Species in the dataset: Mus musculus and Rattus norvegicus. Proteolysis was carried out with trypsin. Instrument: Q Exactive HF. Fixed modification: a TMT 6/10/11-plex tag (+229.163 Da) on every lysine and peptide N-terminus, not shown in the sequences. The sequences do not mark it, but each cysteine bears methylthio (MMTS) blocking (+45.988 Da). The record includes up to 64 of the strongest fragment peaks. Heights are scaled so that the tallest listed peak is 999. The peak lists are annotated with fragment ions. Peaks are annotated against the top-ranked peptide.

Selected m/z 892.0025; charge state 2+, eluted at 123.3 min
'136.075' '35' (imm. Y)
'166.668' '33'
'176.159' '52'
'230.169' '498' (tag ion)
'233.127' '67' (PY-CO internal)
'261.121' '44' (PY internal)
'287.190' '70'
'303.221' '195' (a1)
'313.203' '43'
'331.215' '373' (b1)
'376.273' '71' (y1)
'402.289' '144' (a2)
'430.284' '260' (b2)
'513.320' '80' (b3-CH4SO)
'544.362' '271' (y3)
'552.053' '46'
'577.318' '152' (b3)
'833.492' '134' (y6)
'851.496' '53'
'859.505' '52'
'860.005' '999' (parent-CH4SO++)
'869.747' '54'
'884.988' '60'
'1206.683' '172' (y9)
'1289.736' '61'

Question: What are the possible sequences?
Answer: TVM[Oxidation]PYISTTPAK (prob. 0.99)

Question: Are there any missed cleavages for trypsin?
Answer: Count: 0.

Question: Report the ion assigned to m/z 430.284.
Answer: Ion b2 is the peak at m/z 430.284: the first 2 residues (TV), charge 1+.

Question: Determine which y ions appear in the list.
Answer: y1, y3, y6 and y9.